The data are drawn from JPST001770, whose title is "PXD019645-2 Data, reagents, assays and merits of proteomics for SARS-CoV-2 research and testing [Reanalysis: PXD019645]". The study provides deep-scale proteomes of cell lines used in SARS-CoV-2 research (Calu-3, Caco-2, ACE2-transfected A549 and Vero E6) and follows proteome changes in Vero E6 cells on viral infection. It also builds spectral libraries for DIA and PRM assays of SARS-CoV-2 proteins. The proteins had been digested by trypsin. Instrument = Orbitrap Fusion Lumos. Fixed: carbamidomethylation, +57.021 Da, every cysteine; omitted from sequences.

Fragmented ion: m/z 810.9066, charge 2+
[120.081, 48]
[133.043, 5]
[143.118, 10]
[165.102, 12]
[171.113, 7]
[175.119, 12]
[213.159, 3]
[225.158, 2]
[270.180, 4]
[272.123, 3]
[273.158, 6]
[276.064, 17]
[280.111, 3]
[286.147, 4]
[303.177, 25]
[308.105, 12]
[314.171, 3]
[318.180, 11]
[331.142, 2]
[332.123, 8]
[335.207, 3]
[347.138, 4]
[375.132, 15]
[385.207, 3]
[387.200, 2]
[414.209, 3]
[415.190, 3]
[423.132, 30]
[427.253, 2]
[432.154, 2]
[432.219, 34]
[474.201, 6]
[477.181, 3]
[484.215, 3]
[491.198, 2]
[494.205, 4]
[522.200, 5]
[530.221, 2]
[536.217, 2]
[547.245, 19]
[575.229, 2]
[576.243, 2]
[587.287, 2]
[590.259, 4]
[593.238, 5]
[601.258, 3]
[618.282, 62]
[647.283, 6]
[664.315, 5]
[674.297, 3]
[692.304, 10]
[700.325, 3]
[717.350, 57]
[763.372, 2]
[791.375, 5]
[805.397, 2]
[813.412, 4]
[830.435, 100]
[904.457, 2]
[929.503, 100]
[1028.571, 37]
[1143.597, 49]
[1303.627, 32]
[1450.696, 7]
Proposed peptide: GLFCDVVLVADEQR
Estimated probability: 99%
PTMs: only the fixed ones | Chemical formula: C70H113N19O23S | Matched intensity: 90% | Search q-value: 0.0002 | Neutral mass: 1619.799 Da
Ions assigned:
175.119,y1
303.177,y2
432.219,y3
547.245,y4
618.282,y5
717.350,y6
830.435,y7
929.503,y8
1028.571,y9
1143.597,y10
1303.627,y11
1450.696,y12
171.113,b2
318.180,b3
593.238,b5
692.304,b6
791.375,b7
904.457,b8
286.147,y2-NH3
414.209,y3-H2O
415.190,y3-NH3
530.221,y4-NH3
601.258,y5-NH3
700.325,y6-NH3
813.412,y7-NH3
575.229,b5-H2O
674.297,b6-H2O
143.118,a2
664.315,a6
213.159,int(VL)
276.064,int(CD)
280.111,int(FC-CO)
308.105,int(FC)
314.171,int(DVV)
375.132,int(CDV)
423.132,int(FCD)
427.253,int(DVVL)
474.201,int(CDVV)
522.200,int(FCDV)
536.217,int(LFCD)
120.081,F immonium
133.043,C(cam) immonium